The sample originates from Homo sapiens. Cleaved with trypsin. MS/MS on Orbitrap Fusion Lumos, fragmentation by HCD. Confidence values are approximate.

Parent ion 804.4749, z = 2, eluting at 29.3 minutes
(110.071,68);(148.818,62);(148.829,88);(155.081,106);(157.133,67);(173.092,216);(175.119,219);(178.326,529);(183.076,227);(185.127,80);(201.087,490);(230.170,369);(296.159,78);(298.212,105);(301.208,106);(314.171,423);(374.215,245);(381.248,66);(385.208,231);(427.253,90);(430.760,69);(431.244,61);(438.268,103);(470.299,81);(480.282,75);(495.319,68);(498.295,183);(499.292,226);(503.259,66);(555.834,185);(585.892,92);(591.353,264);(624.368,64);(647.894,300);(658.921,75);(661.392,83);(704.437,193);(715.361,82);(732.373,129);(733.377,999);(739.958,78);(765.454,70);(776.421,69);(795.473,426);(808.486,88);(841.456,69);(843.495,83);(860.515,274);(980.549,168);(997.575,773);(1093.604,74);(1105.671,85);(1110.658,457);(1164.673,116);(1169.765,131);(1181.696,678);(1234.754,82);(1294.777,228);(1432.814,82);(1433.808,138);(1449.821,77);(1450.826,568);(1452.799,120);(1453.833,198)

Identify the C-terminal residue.
R = arginine.

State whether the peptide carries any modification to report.
The answer is yes: a TMT 6/10/11-plex tag on K8.

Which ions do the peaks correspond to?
{"110.071": "imm. H", "157.133": "internal-AI-CO", "173.092": "a2", "175.119": "y1", "183.076": "b2-H2O", "185.127": "internal-AI", "201.087": "b2", "230.170": "intact tag", "296.159": "b3-H2O", "298.212": "internal-AIL", "314.171": "b3", "374.215": "y3", "427.253": "b4", "470.299": "a5", "480.282": "b5-H2O", "498.295": "b5", "499.292": "y6(2+)", "503.259": "y4", "555.834": "y7(2+)", "591.353": "y8(2+)", "624.368": "internal-HK(tmt)E", "647.894": "y9(2+)", "704.437": "y10(2+)", "739.958": "y11(2+)", "795.473": "precursor-H2O(2+)", "843.495": "y5-NH3", "860.515": "y5", "980.549": "y6-NH3", "997.575": "y6", "1110.658": "y7", "1164.673": "y8-NH3", "1181.696": "y8", "1294.777": "y9"}

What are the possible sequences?
EAILAIHK(tmt)EAQR
How sure: near certain

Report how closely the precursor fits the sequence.
The error is -0.3 ppm relative to the theoretical m/z of 804.4752.

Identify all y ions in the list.
y1, y3, y4, y5, y6, y7, y8, y9, y10 and y11.

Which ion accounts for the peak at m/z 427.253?
m/z 427.253, ion b4, the first 4 residues (EAIL), charge 1+.

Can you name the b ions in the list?
b2, b3, b4 and b5.